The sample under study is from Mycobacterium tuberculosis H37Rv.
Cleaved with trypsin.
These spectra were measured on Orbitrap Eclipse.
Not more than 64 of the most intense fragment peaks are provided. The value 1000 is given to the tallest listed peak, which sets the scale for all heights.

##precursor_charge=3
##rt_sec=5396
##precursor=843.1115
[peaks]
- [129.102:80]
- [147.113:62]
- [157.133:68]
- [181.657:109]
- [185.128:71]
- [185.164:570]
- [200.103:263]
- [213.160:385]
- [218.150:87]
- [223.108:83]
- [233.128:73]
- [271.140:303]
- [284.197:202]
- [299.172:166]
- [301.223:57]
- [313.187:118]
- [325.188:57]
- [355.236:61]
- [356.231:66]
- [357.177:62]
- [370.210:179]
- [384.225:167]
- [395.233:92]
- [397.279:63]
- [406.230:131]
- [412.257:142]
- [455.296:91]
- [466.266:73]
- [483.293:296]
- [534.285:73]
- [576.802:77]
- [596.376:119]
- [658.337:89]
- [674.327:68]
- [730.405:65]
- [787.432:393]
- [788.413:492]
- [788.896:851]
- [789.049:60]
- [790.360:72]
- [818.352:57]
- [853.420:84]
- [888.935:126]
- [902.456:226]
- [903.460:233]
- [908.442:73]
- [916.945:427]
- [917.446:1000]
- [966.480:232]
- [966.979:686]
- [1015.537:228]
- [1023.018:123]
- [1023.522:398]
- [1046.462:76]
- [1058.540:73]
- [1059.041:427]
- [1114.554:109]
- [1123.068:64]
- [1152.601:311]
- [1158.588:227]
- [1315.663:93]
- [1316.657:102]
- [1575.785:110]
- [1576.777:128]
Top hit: IVAQALVGAEPYYHLDGPVQSTAK
Match probability: 99%
Molecular formula: C115H179N29O35; Backbone bonds with an ion: 17 of 23; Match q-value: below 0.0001; Source protein: Steroid 3-ketoacyl-CoA thiolase (fadA5, I6XHI4); Taxon: Mycobacterium tuberculosis; Measured neutral mass: 2526.313 Da; Residues whose order the peaks leave open: I1-V2, G8-E10, P11-Y12, P18-V19, S21-T22
Matched peaks: 147.11 y(1) | 218.15 y(2) | 406.23 y(4) | 534.29 y(5) | 730.41 y(7) | 787.43 y(8) | 902.46 y(9) | 1015.54 y(10) | 1152.60 y(11) | 576.80 y(11)^2+ | 1315.66 y(12) | 658.34 y(12)^2+ | 1575.79 y(14) | 916.95 y(17)^2+ | 966.48 y(18)^2+ | 1023.02 y(19)^2+ | 1058.54 y(20)^2+ | 213.16 b(2) | 284.20 b(3) | 412.26 b(4) | 483.29 b(5) | 596.38 b(6) | 129.10 y(1)-H2O | 395.23 b(4)-NH3 | 466.27 b(5)-NH3 | 185.16 a(2) | 455.30 a(5) | 271.14 int. AQA | 299.17 int. VAQ | 313.19 int. QAL | 325.19 int. PVQ | 357.18 int. VGAE | 370.21 int. VAQA | 384.23 int. AQAL | 674.33 int. PYYHL | 903.46 y(9) 13C | 1316.66 y(12) 13C | 1576.78 y(14) 13C